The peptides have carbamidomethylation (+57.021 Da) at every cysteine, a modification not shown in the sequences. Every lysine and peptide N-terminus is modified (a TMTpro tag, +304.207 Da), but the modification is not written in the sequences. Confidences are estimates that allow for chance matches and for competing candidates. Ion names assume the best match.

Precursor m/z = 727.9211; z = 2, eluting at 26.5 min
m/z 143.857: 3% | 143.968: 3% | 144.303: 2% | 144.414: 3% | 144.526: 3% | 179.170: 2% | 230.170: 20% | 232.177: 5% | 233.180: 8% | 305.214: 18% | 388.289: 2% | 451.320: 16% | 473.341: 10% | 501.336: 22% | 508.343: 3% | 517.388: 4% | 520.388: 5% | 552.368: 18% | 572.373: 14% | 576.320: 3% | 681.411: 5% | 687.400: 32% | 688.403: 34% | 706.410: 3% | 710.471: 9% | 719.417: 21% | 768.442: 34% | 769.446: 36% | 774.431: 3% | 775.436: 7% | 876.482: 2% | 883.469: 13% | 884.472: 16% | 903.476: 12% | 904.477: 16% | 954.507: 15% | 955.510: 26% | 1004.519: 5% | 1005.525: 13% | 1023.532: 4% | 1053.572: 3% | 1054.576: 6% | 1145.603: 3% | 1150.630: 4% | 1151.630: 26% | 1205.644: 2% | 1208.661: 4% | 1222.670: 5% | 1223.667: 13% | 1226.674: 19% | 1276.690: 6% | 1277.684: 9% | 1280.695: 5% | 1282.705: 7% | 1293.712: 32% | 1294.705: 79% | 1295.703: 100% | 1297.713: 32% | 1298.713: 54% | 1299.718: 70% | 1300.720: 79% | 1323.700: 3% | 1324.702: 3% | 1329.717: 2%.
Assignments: 451.320 [y1 +K]; 552.368 [y2 +T]; 681.411 [y3 +E]; 768.442 [y4 +S]; 883.469 [y5 +D]; 954.507 [y6 +A]; 1053.572 [y7 +V]; 501.336 [b2 +PV]; 572.373 [b3 +A]; 687.400 [b4 +D]; 774.431 [b5 +S]; 903.476 [b6 +E]; 1004.519 [b7 +T]; 473.341 [a2]; 305.214 [cleaved tag]
Potential peptides:
1) PVADSETK, probability 0.99
PTMs: only the fixed ones
Elemental formula: C51[13C]14H109N11[15N]4O21
Calculated mass: 1453.8274 Da
Explained intensity: 21%
Bond coverage: 7 of 7
Protein's organism: Mus musculus

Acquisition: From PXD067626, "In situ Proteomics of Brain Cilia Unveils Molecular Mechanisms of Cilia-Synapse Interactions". The material is from Mus musculus. Experimental condition: extract: streptavidin-enriched biotinylated proteins; fraction: fraction 3. Proteolysis was carried out with trypsin. Ion dissociation was performed by HCD.